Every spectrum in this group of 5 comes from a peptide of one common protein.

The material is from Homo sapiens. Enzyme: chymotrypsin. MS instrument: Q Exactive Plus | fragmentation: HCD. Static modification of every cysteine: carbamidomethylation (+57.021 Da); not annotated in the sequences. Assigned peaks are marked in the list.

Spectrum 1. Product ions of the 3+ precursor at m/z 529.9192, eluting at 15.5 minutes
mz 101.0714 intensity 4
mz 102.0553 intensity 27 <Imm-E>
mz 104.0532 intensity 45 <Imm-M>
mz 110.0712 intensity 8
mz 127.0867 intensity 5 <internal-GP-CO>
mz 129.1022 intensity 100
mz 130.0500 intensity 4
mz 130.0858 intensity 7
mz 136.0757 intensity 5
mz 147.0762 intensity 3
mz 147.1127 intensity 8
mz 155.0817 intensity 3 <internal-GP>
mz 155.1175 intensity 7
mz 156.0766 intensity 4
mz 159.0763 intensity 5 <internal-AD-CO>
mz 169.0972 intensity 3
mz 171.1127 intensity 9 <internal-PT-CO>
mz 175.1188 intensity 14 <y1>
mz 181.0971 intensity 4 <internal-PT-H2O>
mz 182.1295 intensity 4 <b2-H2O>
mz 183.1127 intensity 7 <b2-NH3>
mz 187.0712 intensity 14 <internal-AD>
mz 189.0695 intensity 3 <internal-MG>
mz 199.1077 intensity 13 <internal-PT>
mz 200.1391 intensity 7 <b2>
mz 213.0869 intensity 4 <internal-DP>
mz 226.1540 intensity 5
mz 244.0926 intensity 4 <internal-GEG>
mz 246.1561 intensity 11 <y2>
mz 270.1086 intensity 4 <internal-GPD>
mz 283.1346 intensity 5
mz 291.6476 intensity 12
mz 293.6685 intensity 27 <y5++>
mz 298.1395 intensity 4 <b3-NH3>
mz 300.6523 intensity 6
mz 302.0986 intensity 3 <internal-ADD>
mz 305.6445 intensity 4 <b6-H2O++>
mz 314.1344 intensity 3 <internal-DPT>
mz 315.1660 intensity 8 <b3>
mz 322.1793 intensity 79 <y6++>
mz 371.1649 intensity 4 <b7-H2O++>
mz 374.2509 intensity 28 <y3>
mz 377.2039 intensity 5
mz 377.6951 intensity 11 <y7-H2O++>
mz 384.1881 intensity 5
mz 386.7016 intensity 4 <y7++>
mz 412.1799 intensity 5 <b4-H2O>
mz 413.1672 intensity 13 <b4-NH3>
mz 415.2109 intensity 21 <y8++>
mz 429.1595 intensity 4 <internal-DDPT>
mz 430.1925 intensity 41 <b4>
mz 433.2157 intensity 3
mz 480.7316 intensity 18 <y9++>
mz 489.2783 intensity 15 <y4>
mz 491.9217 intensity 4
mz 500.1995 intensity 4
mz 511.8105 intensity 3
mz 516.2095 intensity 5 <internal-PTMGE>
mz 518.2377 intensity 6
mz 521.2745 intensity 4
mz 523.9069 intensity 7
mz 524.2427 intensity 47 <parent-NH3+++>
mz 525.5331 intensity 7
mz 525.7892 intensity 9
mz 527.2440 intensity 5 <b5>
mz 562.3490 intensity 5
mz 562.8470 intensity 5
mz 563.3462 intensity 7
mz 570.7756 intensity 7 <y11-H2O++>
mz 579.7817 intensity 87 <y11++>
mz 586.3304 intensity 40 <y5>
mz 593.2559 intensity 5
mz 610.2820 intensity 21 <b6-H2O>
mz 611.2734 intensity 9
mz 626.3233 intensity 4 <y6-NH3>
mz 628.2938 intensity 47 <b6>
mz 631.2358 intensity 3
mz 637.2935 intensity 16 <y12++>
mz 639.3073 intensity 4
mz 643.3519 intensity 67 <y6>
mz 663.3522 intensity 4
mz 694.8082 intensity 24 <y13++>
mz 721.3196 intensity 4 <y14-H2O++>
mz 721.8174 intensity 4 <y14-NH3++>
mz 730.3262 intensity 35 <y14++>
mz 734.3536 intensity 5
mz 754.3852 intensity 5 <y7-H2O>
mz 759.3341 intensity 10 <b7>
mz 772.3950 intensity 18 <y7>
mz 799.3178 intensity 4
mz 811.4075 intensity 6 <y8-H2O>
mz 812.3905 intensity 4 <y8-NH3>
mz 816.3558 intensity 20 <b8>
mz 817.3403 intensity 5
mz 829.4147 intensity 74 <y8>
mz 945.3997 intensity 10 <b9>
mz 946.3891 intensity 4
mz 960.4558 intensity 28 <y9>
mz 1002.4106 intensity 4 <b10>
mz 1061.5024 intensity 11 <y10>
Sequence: KADDPTMGEGPDKAR (prob. 99%)

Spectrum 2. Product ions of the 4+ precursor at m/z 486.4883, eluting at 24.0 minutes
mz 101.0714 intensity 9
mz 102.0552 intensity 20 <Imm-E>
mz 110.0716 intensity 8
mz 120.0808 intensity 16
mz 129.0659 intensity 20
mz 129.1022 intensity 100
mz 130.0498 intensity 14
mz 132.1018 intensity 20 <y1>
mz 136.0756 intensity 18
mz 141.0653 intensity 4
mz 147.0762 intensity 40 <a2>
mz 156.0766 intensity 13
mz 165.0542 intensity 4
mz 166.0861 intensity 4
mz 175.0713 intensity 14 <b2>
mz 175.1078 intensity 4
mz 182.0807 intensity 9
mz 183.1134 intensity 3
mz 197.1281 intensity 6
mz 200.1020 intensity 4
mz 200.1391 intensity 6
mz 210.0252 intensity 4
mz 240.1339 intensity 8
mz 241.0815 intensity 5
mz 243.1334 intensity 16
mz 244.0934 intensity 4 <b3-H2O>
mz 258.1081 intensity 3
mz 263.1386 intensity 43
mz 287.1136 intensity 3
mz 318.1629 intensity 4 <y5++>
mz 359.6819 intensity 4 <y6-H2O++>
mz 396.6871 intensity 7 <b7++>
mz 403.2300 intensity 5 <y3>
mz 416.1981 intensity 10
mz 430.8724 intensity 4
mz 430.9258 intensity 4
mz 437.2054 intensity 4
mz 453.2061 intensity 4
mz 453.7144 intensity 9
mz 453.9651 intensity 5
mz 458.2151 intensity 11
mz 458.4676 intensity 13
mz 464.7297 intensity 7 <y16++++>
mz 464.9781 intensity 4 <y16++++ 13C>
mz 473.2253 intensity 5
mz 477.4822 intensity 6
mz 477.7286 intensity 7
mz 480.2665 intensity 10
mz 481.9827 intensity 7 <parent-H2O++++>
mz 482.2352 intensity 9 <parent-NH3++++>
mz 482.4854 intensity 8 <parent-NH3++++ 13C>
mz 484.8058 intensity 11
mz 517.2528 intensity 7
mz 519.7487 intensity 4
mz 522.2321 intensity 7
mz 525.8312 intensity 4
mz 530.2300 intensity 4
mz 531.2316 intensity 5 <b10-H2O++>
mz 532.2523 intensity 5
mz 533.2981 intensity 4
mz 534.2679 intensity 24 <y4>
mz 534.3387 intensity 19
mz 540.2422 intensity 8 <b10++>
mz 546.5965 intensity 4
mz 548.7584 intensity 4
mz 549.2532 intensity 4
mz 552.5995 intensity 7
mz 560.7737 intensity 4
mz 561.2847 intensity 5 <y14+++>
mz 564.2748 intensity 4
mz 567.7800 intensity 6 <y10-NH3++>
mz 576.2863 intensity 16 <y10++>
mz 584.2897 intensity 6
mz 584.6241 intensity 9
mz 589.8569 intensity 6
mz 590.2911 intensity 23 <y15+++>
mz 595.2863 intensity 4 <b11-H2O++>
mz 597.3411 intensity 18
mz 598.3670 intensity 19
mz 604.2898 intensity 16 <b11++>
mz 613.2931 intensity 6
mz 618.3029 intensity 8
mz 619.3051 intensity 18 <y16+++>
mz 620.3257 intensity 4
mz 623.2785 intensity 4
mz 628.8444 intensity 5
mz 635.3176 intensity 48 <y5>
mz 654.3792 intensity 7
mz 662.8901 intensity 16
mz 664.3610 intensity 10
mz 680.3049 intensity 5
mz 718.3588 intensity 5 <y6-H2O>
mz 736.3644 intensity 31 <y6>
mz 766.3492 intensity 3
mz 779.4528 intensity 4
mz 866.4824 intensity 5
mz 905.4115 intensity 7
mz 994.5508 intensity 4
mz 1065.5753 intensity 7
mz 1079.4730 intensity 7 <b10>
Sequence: SSSKRMN[+0.9840]TGEKTTMRDL (prob. 95%)

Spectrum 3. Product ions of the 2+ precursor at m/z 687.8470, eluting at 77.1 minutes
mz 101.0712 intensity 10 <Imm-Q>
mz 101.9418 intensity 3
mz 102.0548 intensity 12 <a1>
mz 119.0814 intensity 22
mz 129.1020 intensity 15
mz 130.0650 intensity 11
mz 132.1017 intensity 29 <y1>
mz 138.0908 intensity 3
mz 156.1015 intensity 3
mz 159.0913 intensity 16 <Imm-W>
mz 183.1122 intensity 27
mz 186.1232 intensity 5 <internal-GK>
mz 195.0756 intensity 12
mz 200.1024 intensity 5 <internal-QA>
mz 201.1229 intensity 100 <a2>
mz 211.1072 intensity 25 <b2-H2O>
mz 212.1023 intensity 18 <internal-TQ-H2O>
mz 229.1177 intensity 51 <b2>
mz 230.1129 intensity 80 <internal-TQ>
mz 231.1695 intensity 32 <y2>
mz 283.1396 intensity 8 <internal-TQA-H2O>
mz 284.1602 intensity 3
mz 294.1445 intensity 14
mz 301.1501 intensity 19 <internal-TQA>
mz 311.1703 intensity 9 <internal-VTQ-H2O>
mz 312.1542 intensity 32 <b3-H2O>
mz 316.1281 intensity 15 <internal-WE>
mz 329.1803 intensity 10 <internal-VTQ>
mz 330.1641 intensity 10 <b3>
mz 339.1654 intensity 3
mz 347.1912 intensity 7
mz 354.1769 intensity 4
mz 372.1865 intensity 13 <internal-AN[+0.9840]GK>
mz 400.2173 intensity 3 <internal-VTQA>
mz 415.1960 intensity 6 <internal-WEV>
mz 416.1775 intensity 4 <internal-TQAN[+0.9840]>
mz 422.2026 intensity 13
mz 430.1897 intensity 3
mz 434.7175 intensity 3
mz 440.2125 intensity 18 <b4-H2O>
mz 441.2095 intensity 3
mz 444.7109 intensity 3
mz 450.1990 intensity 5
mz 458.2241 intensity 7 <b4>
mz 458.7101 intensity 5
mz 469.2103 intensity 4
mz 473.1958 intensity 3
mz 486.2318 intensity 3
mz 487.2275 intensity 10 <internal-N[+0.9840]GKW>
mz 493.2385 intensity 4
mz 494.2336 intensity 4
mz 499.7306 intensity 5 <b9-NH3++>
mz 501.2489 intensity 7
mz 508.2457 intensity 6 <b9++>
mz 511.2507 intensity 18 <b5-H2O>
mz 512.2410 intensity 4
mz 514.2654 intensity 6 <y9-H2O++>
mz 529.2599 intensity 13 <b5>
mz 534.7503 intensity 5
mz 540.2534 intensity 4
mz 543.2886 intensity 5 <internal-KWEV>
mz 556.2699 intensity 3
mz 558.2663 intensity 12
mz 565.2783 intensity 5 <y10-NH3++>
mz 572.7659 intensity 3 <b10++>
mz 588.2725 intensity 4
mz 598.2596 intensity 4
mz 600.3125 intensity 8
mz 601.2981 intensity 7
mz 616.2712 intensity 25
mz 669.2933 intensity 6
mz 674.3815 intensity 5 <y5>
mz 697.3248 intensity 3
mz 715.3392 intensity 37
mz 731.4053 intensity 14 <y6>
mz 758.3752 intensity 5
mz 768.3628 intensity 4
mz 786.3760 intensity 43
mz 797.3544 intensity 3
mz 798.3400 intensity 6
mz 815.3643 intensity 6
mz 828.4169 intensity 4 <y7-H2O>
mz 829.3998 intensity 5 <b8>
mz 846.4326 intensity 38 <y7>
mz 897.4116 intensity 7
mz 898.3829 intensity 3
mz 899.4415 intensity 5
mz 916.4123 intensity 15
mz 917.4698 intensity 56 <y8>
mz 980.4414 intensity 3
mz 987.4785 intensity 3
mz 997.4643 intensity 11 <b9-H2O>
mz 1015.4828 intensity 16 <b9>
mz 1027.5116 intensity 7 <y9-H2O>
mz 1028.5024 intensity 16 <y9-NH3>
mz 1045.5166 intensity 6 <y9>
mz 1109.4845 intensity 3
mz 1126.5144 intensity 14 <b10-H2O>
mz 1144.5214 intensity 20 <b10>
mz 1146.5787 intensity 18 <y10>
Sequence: EVTQAN[+0.9840]GKWEVL (prob. 99%)

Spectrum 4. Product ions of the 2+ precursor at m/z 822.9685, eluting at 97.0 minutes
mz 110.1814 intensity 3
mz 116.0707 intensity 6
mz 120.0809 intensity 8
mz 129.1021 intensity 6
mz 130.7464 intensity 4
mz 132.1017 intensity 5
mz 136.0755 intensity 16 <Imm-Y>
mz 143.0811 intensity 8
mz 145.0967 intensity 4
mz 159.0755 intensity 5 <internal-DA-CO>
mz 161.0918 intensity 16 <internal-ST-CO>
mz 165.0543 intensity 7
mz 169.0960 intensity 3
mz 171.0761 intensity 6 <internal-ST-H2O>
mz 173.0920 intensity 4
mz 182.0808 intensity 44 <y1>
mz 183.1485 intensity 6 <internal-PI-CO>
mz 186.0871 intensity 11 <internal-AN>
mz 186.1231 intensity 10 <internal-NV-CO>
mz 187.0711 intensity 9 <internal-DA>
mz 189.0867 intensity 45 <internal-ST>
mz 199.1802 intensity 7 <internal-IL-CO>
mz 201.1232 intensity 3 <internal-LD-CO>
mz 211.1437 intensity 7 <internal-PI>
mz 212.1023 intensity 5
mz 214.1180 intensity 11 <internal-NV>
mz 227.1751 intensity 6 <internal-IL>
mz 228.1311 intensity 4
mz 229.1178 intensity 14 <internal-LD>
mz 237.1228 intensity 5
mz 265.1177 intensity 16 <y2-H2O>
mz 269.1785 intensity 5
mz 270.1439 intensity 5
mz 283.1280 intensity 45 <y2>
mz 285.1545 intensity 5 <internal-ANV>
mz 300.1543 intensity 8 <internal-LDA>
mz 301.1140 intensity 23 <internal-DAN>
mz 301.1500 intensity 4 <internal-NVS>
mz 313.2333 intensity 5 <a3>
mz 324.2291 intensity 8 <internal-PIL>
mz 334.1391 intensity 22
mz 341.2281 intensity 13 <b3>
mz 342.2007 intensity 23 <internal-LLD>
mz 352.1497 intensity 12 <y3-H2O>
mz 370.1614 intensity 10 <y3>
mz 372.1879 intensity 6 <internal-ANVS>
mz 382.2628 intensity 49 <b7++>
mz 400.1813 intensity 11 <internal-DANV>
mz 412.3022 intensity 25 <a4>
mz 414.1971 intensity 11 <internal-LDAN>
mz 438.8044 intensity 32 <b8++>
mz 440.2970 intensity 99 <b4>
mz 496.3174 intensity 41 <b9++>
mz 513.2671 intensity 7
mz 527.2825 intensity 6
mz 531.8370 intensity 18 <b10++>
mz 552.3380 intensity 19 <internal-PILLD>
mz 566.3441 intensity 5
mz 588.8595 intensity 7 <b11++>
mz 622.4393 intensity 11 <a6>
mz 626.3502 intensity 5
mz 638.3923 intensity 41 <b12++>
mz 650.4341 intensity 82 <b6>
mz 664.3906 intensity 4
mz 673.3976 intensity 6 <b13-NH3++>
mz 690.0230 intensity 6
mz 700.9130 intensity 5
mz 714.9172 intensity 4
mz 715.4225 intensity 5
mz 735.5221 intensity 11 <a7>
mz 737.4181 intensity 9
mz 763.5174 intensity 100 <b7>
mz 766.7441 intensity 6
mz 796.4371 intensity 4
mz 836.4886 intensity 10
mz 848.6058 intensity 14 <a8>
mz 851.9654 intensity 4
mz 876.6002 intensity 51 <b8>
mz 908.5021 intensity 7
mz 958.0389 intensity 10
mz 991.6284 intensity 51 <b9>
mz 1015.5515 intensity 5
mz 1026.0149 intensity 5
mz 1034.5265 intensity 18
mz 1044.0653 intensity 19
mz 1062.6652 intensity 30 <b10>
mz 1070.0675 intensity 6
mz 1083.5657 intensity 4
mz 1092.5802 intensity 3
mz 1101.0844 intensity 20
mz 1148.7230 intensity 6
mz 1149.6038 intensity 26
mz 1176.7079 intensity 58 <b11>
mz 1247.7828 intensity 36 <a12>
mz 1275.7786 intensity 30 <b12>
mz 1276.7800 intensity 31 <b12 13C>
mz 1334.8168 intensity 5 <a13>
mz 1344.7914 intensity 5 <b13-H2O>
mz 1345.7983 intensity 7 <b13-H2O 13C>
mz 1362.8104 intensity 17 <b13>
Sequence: RAIVPILLDANVSTY (prob. 99%)

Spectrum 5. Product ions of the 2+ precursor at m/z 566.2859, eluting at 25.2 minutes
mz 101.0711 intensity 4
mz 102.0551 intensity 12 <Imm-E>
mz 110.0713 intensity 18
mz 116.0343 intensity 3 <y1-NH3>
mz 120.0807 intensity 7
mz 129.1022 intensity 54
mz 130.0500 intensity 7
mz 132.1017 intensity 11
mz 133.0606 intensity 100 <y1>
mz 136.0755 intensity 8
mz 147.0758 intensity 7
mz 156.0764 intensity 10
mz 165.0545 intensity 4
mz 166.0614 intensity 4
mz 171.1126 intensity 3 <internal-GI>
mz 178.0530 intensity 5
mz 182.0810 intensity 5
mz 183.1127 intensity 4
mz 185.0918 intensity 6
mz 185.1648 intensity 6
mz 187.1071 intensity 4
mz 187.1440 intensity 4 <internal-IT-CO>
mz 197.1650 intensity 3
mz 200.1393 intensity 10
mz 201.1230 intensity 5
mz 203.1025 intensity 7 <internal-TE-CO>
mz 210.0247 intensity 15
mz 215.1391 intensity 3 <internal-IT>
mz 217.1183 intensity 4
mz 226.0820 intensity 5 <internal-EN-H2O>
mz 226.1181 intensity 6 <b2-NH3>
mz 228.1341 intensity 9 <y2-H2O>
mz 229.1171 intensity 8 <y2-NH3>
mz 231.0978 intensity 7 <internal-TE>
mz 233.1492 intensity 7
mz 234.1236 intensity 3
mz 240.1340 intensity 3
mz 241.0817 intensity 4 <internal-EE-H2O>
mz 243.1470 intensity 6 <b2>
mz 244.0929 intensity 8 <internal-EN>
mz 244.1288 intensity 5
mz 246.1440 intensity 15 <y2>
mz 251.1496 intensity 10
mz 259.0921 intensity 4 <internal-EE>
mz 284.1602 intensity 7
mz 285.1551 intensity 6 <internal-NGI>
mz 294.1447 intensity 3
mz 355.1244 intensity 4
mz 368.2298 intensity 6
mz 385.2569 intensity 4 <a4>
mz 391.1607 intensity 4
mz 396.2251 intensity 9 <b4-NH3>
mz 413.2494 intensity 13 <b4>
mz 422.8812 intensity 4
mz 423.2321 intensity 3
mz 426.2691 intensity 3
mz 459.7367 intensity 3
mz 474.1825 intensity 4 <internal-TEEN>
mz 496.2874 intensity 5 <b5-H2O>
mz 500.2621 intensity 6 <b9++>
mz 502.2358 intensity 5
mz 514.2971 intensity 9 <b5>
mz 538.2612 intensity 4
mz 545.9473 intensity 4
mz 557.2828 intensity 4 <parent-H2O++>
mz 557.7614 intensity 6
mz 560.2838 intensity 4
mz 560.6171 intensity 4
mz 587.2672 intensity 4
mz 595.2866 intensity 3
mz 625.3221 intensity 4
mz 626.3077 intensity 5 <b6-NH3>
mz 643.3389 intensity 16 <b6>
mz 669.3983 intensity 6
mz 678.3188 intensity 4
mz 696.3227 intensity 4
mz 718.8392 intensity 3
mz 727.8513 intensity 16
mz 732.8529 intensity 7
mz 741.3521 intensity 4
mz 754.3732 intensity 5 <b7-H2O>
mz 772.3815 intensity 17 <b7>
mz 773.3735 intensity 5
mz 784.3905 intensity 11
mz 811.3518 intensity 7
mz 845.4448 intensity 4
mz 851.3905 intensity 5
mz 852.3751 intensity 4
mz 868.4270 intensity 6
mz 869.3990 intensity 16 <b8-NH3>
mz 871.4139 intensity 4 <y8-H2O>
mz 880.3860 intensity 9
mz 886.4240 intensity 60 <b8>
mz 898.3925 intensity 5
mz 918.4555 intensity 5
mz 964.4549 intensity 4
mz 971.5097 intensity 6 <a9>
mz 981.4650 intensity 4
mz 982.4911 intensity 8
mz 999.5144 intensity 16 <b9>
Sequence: KNGITEENLN (prob. 99%)

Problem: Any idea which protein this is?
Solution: Syntaxin-binding protein 1 (STXBP1, P61764).

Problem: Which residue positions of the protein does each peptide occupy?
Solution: KADDPTMGEGPDKAR (213-227), SSSKRMNTGEKTTMRDL (311-327), RAIVPILLDANVSTY (388-402), KNGITEENLN (415-424), EVTQANGKWEVL (555-566).

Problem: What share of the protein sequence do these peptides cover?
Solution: The coverage comes to 69 of 594 residues, or 12%.